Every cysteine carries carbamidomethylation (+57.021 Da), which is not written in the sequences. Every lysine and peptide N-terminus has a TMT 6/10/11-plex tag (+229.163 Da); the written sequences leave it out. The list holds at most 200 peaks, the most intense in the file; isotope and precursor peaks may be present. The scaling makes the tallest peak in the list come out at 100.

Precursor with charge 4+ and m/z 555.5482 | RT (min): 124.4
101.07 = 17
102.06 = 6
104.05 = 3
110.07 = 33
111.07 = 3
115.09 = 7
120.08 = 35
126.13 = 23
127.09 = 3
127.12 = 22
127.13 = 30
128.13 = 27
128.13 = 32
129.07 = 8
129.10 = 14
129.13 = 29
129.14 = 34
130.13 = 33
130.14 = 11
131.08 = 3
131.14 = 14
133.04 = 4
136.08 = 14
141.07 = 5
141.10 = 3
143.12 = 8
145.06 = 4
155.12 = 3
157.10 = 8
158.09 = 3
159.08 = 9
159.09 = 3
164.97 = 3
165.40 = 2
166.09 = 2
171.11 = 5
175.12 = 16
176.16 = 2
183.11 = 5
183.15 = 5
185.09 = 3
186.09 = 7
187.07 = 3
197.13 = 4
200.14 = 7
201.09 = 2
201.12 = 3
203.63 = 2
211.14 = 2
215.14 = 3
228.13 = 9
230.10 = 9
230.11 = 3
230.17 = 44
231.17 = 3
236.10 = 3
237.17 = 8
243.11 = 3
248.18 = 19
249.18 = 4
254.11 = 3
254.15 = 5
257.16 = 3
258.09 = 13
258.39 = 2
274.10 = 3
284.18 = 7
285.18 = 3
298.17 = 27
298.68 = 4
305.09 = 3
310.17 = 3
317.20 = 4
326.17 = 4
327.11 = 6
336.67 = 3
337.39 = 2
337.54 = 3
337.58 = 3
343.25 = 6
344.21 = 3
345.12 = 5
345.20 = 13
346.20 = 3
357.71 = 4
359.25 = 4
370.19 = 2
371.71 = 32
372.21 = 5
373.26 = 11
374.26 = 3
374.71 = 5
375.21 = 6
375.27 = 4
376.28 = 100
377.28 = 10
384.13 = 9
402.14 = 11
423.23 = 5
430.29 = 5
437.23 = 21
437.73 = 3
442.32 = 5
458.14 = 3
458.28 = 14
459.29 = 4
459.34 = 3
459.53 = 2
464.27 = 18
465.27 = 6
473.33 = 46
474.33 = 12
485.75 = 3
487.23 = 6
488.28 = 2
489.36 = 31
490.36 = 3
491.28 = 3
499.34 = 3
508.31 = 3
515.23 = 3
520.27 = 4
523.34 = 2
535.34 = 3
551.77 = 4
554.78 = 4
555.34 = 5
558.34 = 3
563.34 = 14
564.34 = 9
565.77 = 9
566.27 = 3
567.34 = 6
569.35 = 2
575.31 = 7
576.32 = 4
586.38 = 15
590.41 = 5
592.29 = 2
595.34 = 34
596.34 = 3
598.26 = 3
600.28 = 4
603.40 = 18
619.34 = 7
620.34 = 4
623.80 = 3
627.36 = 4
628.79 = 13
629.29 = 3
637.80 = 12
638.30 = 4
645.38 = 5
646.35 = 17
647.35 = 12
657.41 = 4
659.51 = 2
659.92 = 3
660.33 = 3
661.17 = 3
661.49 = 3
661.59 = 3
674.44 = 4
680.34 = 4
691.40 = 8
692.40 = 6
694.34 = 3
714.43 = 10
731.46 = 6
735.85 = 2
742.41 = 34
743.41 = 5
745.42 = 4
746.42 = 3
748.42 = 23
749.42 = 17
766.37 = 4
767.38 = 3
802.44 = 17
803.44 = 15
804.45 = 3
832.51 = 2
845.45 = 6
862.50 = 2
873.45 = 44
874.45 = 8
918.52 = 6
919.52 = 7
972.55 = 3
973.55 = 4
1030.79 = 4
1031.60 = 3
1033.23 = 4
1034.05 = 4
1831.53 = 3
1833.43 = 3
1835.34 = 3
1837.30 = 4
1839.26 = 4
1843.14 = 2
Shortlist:
  DIHFMPCSGLTGANIK: 0.50
  DIHFMPCSGLTGANLK: 0.50
Assigned peaks for the first candidate: 101.07 = int(GA-CO), 104.05 = immonium M, 110.07 = immonium H, 111.07 = immonium H iso1, 120.08 = immonium F, 126.13 = reporter ion, 127.12 = reporter ion, 127.13 = reporter ion, 128.13 = reporter ion, 128.13 = reporter ion, 129.07 = int(GA), 129.13 = reporter ion, 129.14 = reporter ion, 130.13 = reporter ion, 130.14 = reporter ion, 131.08 = int(TG-CO), 131.14 = reporter ion, 133.04 = immonium C(cam), 141.07 = int(TG-H2O), 143.12 = int(GL-CO), 145.06 = int(SG), 158.09 = int(AN-CO), 159.08 = int(TG), 171.11 = int(GL), 186.09 = int(AN), 197.13 = int(LT-H2O), 200.14 = int(NI-CO), 215.14 = int(LT), 228.13 = int(NI), 230.10 = int(PC-CO), 230.11 = int(TGA), 230.17 = tag ion, 231.17 = tag ion iso1, 243.11 = int(GAN), 258.09 = int(PC), 298.17 = b3++, 298.68 = b3++ iso1, 305.09 = int(CSG), 317.20 = a1, 327.11 = int(PCS-H2O), 345.12 = int(PCS), 345.20 = b1, 346.20 = b1 iso1, 359.25 = y1-NH3, 371.71 = b4++, 372.21 = b4++ iso1, 376.28 = y1, 377.28 = y1 iso1, 402.14 = int(PCSG), 430.29 = a2, 437.23 = b5++, 437.73 = b5++ iso1, 458.28 = b2, 459.29 = b2 iso1, 485.75 = b6++, 489.36 = y2, 490.36 = y2 iso1, 515.23 = int(PCSGL), 565.77 = b7++, 566.27 = b7++ iso1, 567.34 = a3, 586.38 = y3-NH3, 595.34 = b3, 596.34 = b3 iso1, 600.28 = b8-H2O++, 603.40 = y3, 628.79 = b9-H2O++, 629.29 = b9-H2O++ iso1, 637.80 = b9++, 638.30 = b9++ iso1, 657.41 = y4-NH3, 674.44 = y4, 694.34 = b10++, 714.43 = y5-NH3, 731.46 = y5, 735.85 = b11-H2O++, 742.41 = b4, 743.41 = b4 iso1, 832.51 = y6, 845.45 = a5, 873.45 = b5, 874.45 = b5 iso1

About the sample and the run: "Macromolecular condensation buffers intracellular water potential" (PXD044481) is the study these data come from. The sample was sourced from Mus musculus. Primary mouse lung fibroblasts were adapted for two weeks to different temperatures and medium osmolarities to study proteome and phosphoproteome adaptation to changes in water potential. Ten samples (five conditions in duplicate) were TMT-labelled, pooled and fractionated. The sample was digested using trypsin. These are HCD spectra acquired on Q Exactive.